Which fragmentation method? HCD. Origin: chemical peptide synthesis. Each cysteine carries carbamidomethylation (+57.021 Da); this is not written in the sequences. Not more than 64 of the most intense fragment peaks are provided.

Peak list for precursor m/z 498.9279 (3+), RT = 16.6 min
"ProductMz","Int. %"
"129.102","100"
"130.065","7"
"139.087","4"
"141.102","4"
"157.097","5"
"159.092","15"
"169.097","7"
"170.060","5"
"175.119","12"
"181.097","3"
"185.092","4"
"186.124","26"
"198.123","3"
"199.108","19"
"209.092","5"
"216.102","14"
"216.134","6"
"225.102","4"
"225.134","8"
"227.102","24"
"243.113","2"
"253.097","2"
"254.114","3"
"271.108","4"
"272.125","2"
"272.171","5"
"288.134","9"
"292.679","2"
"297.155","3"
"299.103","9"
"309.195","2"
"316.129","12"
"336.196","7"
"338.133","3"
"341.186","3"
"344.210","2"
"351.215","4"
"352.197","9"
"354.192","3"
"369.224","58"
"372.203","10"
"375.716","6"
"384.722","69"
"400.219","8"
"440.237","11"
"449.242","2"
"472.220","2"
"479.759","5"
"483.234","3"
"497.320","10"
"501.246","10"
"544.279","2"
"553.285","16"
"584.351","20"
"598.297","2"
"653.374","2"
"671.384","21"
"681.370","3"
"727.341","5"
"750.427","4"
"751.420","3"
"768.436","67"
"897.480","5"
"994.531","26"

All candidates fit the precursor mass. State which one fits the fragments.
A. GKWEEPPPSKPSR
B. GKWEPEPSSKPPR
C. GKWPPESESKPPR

Option B: GKWEPEPSSKPPR. b and y ions matched: 10 for A, 18 for B and 8 for C.

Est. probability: 99%
Annotated peaks:
* 157.097 = internal PS-CO
* 159.092 = immonium W
* 169.097 = b2-NH3
* 175.119 = y1
* 185.092 = internal PS
* 186.124 = b2
* 198.123 = internal SK-H2O
* 199.108 = internal EP-CO
* 209.092 = internal EP-H2O
* 216.134 = internal SK
* 227.102 = internal EP
* 254.114 = internal PSS-H2O
* 272.125 = internal PSS
* 272.171 = y2
* 288.134 = internal WE-CO
* 292.679 = y5++
* 316.129 = internal WE
* 336.196 = y6++
* 344.210 = a3
* 351.215 = y3-H2O
* 352.197 = y3-NH3
* 354.192 = b3-H2O
* 369.224 = y3
* 372.203 = b3
* 375.716 = y7-H2O++
* 384.722 = y7++
* 400.219 = internal PSSK
* 440.237 = y8-H2O++
* 449.242 = y8++
* 483.234 = b4-H2O
* 497.320 = y4
* 501.246 = b4
* 553.285 = y10-H2O++
* 584.351 = y5
* 598.297 = b5
* 653.374 = y6-H2O
* 671.384 = y6
* 727.341 = b6
* 750.427 = y7-H2O
* 768.436 = y7
* 897.480 = y8
* 994.531 = y9